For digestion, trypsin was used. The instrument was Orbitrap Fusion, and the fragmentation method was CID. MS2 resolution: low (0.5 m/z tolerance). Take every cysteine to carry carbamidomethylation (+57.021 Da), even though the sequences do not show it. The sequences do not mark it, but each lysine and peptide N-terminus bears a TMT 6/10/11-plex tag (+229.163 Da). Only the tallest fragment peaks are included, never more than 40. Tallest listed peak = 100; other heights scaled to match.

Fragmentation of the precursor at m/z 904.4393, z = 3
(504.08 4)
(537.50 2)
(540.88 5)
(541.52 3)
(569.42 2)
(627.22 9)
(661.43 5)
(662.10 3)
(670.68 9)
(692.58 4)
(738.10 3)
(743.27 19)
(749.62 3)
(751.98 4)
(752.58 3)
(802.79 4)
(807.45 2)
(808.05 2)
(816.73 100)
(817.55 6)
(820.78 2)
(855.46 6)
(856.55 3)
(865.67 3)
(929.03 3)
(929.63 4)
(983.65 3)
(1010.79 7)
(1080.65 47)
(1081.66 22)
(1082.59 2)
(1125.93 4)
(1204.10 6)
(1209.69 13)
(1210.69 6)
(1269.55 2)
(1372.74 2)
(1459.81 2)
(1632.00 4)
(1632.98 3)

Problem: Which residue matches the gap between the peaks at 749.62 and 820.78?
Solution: Peak-to-peak difference 71.16; matches alanine (A), residue mass 71.04.

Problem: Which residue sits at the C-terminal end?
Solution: R = arginine.

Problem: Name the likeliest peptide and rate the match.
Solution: VAHIVAGEMDSYEPGAYTEGVMR, 99%

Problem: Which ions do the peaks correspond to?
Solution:
y6 692.58
y7 855.46
y9 983.65
y10 1080.65
y10 2+ 540.88
y11 1209.69
y12 1372.74
y13 1459.81
b3 537.50
b5 749.62
b6 820.78
b8 2+ 504.08
b9 2+ 569.42
b10 2+ 627.22
b11 2+ 670.68
b12 2+ 751.98
b13 1632.00
b13 2+ 816.73
b16 2+ 929.03
b17 2+ 1010.79
b19 2+ 1125.93
b11-H2O 2+ 661.43
b12-H2O 2+ 743.27
y7 isotope 856.55
y10 isotope 1081.66
y11 isotope 1210.69
b13 isotope 1632.98

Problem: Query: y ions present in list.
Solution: y6, y7, y9, y10, y11, y12 and y13.

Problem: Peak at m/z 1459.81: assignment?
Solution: m/z 1459.81 is assigned as y13, that is, the last 13 residues (SYEPGAYTEGVMR), charge 1+.

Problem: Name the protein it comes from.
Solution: Catenin alpha-3 (Ctnna3, Q65CL1), residues 547 to 569.

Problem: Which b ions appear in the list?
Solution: b3, b5, b6, b8, b9, b10, b11, b12, b13, b16, b17 and b19.